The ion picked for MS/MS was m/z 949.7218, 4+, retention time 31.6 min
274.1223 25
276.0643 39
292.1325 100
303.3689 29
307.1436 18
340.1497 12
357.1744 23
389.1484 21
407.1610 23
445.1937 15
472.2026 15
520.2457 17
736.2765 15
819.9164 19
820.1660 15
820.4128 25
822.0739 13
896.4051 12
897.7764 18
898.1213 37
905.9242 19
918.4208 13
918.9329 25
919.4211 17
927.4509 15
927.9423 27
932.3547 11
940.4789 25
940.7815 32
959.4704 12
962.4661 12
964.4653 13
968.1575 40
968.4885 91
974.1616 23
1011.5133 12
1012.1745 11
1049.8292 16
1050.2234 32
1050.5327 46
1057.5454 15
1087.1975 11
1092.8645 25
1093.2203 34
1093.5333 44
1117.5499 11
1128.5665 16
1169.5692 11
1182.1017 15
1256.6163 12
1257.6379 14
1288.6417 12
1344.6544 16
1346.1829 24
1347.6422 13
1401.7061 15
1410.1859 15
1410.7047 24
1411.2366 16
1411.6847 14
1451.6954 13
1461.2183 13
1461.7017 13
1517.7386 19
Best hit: TIDDLEEKLAQAKEENVGLHQTLDQTLNELN(deam)C(cam)I
Probability correct: 35%
Other candidates: TIDDLEEKLAQAKEEN(deam)VGLHQTLDQTLNELNC(cam)I [30%]; TIDDLEEKLAQAKEENVGLHQTLDQ(deam)TLNELNC(cam)I [10%]
Localization is not certain.
What each peak is (top candidate):
274.1223 25 y2-H2O
276.0643 39 ?
292.1325 100 y2
303.3689 29 ?
307.1436 18 ?
340.1497 12 ?
357.1744 23 internal LDQ
389.1484 21 y3-H2O
407.1610 23 y3
445.1937 15 b4
472.2026 15 internal EENV
520.2457 17 y4
736.2765 15 ?
819.9164 19 ?
820.1660 15 ?
820.4128 25 ?
822.0739 13 ?
896.4051 12 ?
897.7764 18 b24^3
898.1213 37 ?
905.9242 19 b16-NH3^2
918.4208 13 ?
918.9329 25 ?
919.4211 17 ?
927.4509 15 ?
927.9423 27 ?
932.3547 11 ?
940.4789 25 b25^3
940.7815 32 ?
959.4704 12 ?
962.4661 12 ?
964.4653 13 ?
968.1575 40 ?
968.4885 91 ?
974.1616 23 b26^3
1011.5133 12 ?
1012.1745 11 ?
1049.8292 16 ?
1050.2234 32 ?
1050.5327 46 ?
1057.5454 15 b9
1087.1975 11 ?
1092.8645 25 b29^3
1093.2203 34 ?
1093.5333 44 ?
1117.5499 11 b20^2
1128.5665 16 b10
1169.5692 11 ?
1182.1017 15 ?
1256.6163 12 b11
1257.6379 14 ?
1288.6417 12 b23^2
1344.6544 16 ?
1346.1829 24 b24^2
1347.6422 13 ?
1401.7061 15 b25-NH3^2
1410.1859 15 b25^2
1410.7047 24 ?
1411.2366 16 ?
1411.6847 14 ?
1451.6954 13 ?
1461.2183 13 ?
1461.7017 13 ?
1517.7386 19 ?

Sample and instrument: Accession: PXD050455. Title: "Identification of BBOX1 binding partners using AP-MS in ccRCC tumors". Species sampled: Homo sapiens. Tumor lysates were ultracentrifuged and about 60 mg protein was immunoprecipitated with HA-agarose. Eluates in 8M urea were TCA-precipitated, reduced, alkylated, trypsin-digested and C18-desalted. Technical duplicates were run on Easy nLC 1200 with Q Exactive HF. Recorded for this sample: material: cell-derived xenograft tumor; extract: HA-agarose immunoprecipitate, tryptic digest. Proteolytic enzyme: trypsin. Precursors were fragmented using HCD; instrument: Q Exactive HF.